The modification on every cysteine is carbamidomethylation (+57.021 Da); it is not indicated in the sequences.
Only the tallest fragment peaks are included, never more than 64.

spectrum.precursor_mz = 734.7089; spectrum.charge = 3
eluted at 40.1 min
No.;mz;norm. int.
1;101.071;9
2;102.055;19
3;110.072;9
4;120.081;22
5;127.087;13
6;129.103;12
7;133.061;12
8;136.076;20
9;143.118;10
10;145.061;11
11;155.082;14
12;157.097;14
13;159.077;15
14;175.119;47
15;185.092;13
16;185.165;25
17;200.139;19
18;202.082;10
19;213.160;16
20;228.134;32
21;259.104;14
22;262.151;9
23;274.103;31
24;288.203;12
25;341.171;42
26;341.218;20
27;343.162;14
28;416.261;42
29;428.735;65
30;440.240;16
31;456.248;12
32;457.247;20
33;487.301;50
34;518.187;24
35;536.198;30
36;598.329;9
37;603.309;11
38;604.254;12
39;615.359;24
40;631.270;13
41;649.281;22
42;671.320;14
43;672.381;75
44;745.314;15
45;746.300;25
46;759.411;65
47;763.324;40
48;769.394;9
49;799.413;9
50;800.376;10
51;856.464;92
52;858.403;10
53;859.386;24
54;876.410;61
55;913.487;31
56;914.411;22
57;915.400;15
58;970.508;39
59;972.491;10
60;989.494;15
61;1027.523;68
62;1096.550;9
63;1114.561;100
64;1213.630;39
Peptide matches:
* TGDFDINIIVSGGGPSGQAGAIR - 99%
Formula: C94H152N28O33; Calculated monoisotopic mass: 2201.1077 Da; Precursor error: -1.3 ppm; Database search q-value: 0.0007; Source protein: Small ribosomal subunit protein uS9 (rpsI, A0A177MXW3); Position in protein: 57-79; Observed mass: 2201.105 Da
Peak assignments: imm(Q) = 101.071, imm(F) = 120.081, GP-28 internal = 127.087, SG internal = 145.061, GP internal = 155.082, PS-28 internal = 157.097, b2 = 159.077, y1 = 175.119, PS internal = 185.092, IV-28 internal = 185.165, IN-28 internal = 200.139, SGG internal = 202.082, IV internal = 213.160, IN internal = 228.134, SGGG internal = 259.104, b3 = 274.103, y2 = 288.203, INI internal = 341.218, DIN internal = 343.162, y4 = 416.261, y9^2+ = 428.735, DINI internal = 456.248, y10^2+ = 457.247, y5 = 487.301, b5-18 = 518.187, b5 = 536.198, y6-17 = 598.329, y6 = 615.359, b6-18 = 631.270, b6 = 649.281, y7 = 672.381, b7-18 = 745.314, b7-17 = 746.300, y8 = 759.411, b7 = 763.324, y9 = 856.464, b8-18 = 858.403, b8-17 = 859.386, b8 = 876.410, y10 = 913.487, y11 = 970.508, b9 = 989.494, y12 = 1027.523, y13-18 = 1096.550, y13 = 1114.561, y14 = 1213.630

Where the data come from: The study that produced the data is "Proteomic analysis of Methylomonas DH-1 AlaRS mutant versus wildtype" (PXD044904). The sample under study is from Methylomonas sp. Recorded for this sample: strain: DH-1; material: cells; medium: nitrate mineral salts medium with 20% methane. Digestion: trypsin. The instrument in this experiment was Q Exactive Plus; ions were fragmented by HCD.